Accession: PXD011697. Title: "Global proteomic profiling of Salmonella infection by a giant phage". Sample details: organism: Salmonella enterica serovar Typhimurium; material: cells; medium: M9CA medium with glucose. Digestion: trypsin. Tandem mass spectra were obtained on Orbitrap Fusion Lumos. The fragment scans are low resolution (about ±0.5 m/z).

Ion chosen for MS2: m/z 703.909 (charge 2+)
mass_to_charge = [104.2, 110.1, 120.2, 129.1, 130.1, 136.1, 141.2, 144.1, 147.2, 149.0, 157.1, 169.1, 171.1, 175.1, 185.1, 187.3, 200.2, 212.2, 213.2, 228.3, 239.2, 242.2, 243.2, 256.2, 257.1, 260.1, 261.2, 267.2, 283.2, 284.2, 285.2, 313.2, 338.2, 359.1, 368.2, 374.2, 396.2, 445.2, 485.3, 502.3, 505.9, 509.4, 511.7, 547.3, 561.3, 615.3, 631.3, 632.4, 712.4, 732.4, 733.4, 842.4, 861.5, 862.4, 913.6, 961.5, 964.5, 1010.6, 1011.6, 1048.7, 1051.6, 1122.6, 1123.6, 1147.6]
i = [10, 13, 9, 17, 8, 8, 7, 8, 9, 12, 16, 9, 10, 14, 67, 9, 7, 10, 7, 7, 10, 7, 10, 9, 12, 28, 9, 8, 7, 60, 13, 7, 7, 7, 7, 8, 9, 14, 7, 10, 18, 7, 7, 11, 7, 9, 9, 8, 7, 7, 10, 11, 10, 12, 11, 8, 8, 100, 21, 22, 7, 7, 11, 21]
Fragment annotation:
157.1,a2 or y1-H2O
175.1,y1
185.1,b2
256.2,a3
284.2,b3
374.2,y3
485.3,y4-NH3
502.3,y4
505.9,y9++
547.3,b6-H2O
615.3,y5
842.4,y7
913.6,y8
1010.6,y9
1011.6,y9 iso1
1123.6,y10
Proposed peptide: (ac)-AAVLPANLIQAQR 80%